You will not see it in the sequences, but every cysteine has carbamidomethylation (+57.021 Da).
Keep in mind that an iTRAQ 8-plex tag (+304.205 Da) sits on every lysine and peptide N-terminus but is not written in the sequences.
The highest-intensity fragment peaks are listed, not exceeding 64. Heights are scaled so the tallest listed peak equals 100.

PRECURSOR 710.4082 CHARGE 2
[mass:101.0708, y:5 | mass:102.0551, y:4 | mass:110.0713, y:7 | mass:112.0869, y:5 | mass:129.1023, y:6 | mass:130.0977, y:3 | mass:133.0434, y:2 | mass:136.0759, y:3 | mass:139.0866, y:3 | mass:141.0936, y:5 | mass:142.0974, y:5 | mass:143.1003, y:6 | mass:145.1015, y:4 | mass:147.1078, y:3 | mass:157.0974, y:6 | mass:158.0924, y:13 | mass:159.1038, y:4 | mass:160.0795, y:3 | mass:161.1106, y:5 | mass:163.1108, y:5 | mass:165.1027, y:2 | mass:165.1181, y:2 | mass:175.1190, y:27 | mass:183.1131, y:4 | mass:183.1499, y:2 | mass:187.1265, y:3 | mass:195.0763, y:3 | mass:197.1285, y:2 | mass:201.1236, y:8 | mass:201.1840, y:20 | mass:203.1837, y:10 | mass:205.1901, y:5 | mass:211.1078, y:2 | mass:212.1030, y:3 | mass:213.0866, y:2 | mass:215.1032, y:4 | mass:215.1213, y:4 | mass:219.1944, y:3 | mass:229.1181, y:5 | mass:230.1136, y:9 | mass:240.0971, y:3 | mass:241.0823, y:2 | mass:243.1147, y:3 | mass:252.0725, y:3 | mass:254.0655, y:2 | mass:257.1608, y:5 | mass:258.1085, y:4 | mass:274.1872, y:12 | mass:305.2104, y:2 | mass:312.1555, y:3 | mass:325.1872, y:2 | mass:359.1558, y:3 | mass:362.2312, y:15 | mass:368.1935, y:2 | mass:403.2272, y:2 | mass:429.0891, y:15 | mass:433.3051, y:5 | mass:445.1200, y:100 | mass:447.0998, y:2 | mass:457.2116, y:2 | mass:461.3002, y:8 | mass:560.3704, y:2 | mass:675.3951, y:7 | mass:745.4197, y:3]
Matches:
  GVVDLTQEVR | confident
Modified residues: only the fixed ones; Monoisotopic mass: 1418.8036 Da; Precursor error: -1.2 ppm; Share of listed intensity explained: 28%; Measured neutral mass: 1418.802 Da
Peak identities:
175.12 y1 +R
274.19 y2 +V
403.23 y3 +E
745.42 y6 +LTQ
362.23 b1 +G
461.30 b2 +V
560.37 b3 +V
675.40 b4 +D
158.09 y1-NH3
257.16 y2-NH3
433.31 a2
359.16 TQE internal
101.07 immonium Q
102.06 immonium E
112.09 immonium R-NH3
305.21 cleaved tag

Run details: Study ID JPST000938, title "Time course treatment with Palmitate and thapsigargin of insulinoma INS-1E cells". The biological source of the sample is Rattus rattus. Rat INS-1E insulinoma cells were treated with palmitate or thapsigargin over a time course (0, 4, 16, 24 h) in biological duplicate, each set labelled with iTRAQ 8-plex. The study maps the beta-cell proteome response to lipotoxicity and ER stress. Sample details: material: INS-1E insulinoma cells; strain: INS-1E. Proteins were subjected to digestion with trypsin. Spectra were acquired by HCD fragmentation; the instrument was LTQ Orbitrap Velos.